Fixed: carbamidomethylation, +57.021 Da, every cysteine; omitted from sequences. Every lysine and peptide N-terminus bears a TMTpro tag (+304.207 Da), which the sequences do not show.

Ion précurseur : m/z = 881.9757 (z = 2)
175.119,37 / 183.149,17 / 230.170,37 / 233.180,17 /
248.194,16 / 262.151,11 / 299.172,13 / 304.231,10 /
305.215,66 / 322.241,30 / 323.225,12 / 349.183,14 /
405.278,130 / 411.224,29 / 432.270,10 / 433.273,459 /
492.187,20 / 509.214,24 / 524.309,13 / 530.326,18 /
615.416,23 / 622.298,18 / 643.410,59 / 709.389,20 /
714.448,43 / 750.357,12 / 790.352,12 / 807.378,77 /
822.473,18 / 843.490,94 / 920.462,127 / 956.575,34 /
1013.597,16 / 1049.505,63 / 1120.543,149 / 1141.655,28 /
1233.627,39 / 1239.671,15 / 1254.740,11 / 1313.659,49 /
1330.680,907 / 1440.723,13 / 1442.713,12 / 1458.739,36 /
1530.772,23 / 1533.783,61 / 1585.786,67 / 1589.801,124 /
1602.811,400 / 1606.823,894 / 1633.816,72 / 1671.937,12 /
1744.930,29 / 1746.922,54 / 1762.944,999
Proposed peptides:
- QPIAEIGQICSSR (very strong)
Chemical formula: C68[13C]7H128N20[15N]2O24S
Monoisotopic mass: 1761.9368 Da
Share of listed intensity explained: 64%
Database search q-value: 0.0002
Measured neutral mass: 1761.937 Da
Assigned peaks:
175.119,37 = y1 / 183.149,17 = ? / 230.170,37 = ? / 233.180,17 = ? /
248.194,16 = ? / 262.151,11 = y2 / 299.172,13 = int IGQ / 304.231,10 = ? /
305.215,66 = whole tag / 322.241,30 = ? / 323.225,12 = ? / 349.183,14 = y3 /
405.278,130 = a1 / 411.224,29 = int PIAE / 432.270,10 = ? / 433.273,459 = b1 /
492.187,20 = y4-NH3 / 509.214,24 = y4 / 524.309,13 = int PIAEI / 530.326,18 = b2 /
615.416,23 = a3 / 622.298,18 = y5 / 643.410,59 = b3 / 709.389,20 = ? /
714.448,43 = b4 / 750.357,12 = y6 / 790.352,12 = y7-NH3 / 807.378,77 = y7 /
822.473,18 = ? / 843.490,94 = b5 / 920.462,127 = y8 / 956.575,34 = b6 /
1013.597,16 = b7 / 1049.505,63 = y9 / 1120.543,149 = y10 / 1141.655,28 = b8 /
1233.627,39 = y11 / 1239.671,15 = ? / 1254.740,11 = b9 / 1313.659,49 = y12-NH3 /
1330.680,907 = y12 / 1440.723,13 = ? / 1442.713,12 = ? / 1458.739,36 = ? /
1530.772,23 = ? / 1533.783,61 = ? / 1585.786,67 = ? / 1589.801,124 = ? /
1602.811,400 = ? / 1606.823,894 = ? / 1633.816,72 = ? / 1671.937,12 = ? /
1744.930,29 = ? / 1746.922,54 = ? / 1762.944,999 = precursor

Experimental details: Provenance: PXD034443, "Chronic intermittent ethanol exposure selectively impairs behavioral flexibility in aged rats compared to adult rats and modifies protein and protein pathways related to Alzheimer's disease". Derived from Rattus norvegicus. Sample conditions: material: hippocampus; time: young adult (8 weeks old at start); tmt mix: ethanol gavage and water gavage rats; fraction: 1. Protease for the digest: trypsin. Measurements were performed with Q Exactive HF as the instrument.